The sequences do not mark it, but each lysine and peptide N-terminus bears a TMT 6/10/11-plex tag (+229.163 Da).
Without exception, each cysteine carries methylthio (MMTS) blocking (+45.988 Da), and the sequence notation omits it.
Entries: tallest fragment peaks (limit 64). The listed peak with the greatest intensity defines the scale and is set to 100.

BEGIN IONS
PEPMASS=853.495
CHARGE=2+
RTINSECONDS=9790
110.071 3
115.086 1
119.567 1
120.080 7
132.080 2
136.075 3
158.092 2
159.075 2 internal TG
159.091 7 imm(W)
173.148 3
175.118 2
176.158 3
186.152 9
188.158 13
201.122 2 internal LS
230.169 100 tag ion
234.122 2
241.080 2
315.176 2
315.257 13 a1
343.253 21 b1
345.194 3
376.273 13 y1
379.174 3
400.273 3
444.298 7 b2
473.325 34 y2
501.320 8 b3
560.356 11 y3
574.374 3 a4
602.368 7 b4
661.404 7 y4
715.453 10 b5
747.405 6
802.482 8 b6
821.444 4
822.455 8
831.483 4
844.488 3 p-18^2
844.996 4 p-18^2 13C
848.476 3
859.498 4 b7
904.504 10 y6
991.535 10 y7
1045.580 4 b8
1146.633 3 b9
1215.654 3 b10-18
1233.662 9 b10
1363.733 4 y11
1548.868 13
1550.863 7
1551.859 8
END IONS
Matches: {"LTGTLSGWTSPK": "99%"}
Mods: only the fixed ones
Elemental formula: C72[13C]8H130N16[15N]2O22
Calculated mass: 1704.9816 Da
Intensity explained: 72%
Backbone bonds with an ion: 11 of 11
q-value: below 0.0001
Measured neutral mass: 1704.975 Da

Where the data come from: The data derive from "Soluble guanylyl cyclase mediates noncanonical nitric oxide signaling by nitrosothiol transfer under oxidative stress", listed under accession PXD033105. The study covers Mus musculus and Rattus norvegicus. Cleavage enzyme: trypsin. The mass spectrometer used for acquisition was Q Exactive HF.